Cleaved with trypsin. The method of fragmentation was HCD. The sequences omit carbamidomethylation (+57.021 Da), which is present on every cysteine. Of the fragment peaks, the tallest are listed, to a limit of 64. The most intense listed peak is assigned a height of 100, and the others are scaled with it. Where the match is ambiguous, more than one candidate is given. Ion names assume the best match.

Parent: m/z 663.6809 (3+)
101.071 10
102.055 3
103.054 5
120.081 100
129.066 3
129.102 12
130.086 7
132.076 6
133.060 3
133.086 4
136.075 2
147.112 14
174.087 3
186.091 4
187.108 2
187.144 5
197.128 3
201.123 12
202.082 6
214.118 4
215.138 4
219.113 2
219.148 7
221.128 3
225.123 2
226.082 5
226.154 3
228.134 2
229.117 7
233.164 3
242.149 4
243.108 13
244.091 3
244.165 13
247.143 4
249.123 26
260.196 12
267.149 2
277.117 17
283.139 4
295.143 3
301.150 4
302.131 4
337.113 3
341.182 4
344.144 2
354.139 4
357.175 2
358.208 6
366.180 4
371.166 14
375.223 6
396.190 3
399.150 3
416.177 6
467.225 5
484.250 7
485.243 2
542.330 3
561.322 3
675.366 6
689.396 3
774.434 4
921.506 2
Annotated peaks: [(120.081, "imm F"), (147.112, "y1"), (371.166, "b3"), (243.108, "b2"), (129.102, "y1-18"), (260.196, "y2"), (201.123, "internal DL-28"), (101.071, "imm Q"), (130.086, "y1-17"), (219.148, "internal FV-28"), (229.117, "internal DL"), (484.250, "b4"), (416.177, "internal NSVD"), (675.366, "y6"), (202.082, "internal NS"), (375.223, "y3"), (467.225, "b4-17"), (226.082, "b2-17"), (301.150, "internal VNS"), (774.434, "y7"), (354.139, "b3-17"), (283.139, "internal VNS-18"), (247.143, "internal FV"), (214.118, "internal VN"), (242.149, "internal QL"), (174.087, "internal NS-28"), (561.322, "y5"), (244.091, "internal QD"), (357.175, "internal LQD"), (921.506, "y8"), (344.144, "internal DLD"), (187.108, "internal SV")]
Suggested sequence: NQQLQDLDIFVNSVDIK
How sure: 80%
Other possibilities: NQQLQDLDLFVNSVDLK, 20%
Neutral mass: 1988.021 Da